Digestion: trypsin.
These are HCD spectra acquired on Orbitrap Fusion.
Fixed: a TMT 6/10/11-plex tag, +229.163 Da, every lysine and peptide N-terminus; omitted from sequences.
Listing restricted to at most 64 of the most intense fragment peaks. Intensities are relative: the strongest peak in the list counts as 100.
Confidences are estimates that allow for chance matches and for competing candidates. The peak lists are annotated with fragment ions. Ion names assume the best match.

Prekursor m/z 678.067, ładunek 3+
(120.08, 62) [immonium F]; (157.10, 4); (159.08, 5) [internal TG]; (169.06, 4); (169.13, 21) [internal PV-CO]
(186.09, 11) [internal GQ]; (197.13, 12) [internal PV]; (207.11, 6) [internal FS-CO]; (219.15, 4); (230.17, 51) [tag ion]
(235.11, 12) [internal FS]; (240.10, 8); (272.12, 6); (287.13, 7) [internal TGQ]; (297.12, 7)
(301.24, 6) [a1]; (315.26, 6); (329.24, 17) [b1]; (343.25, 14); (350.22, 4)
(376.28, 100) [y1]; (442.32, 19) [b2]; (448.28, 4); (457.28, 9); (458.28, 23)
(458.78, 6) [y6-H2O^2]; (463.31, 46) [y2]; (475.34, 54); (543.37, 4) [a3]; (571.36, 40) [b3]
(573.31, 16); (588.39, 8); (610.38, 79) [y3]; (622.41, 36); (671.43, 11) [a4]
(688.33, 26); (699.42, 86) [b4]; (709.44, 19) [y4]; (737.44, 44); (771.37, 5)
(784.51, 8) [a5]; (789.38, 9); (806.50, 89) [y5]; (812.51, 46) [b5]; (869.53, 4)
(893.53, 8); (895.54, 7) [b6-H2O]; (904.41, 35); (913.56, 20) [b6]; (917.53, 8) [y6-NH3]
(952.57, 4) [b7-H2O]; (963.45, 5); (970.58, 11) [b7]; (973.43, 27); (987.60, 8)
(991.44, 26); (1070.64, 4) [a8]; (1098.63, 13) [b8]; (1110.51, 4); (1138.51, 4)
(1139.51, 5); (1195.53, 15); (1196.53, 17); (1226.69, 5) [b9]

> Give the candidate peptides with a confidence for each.
VLEQLTGQQPVFSK (prob. 99%)
Probable second peptide in the scan: IDDDTDSFGVDFVK, charge 3, m/z 677.68; its peaks: 458.28: b2, 475.34: y2, 573.31: b3, 622.41: y3, 688.33: b4, 737.44: y4, 789.38: b5, 893.53: y6, 904.41: b6, 991.44: b7, 1138.51: b8, 1195.53: b9